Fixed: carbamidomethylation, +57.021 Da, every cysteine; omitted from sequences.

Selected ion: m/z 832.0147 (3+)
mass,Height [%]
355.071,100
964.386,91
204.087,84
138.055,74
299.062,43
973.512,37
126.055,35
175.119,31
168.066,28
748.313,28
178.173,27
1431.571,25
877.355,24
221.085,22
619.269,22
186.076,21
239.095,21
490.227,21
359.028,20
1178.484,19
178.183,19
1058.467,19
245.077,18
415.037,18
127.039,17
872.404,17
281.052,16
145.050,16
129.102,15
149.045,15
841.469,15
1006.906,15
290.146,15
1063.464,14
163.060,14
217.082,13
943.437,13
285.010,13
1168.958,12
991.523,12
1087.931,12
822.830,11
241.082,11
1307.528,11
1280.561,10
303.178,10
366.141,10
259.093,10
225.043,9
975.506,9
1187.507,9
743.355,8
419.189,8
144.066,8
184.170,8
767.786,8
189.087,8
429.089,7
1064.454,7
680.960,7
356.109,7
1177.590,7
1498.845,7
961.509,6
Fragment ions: [(175.12, "y(1) +R"), (290.15, "y(2) +D"), (419.19, "y(3) +E"), (490.23, "y(4) +A"), (619.27, "y(5) +E"), (748.31, "y(6) +E"), (877.36, "y(7) +E"), (964.39, "y(8) +S"), (1063.46, "y(9) +V"), (1178.48, "y(10) +D"), (1307.53, "y(11) +E"), (743.36, "b(6)"), (872.40, "b(7) +E"), (943.44, "b(8) +A"), (1058.47, "b(9) +D"), (1187.51, "b(10) +E"), (1431.57, "b(12) +ED"), (767.79, "y(13)-17(2+)")]
Candidate sequences: {"KVEEEQEADEEDVSEEEAEDR": "high"}
PTMs: none | Chemical formula: C98H152N26O50 | Error: +2.9 ppm | Intensity explained: 30% | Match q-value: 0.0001 | Organism: Mus musculus | Precursor neutral mass: 2493.022 Da

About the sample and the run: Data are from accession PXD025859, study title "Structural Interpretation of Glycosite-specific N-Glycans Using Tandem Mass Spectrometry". Conditions of this sample: organism: Mus musculus; material: brain; treatment: hexosaminidase. Digest: trypsin. How were the spectra acquired? On Orbitrap Fusion Lumos, using HCD.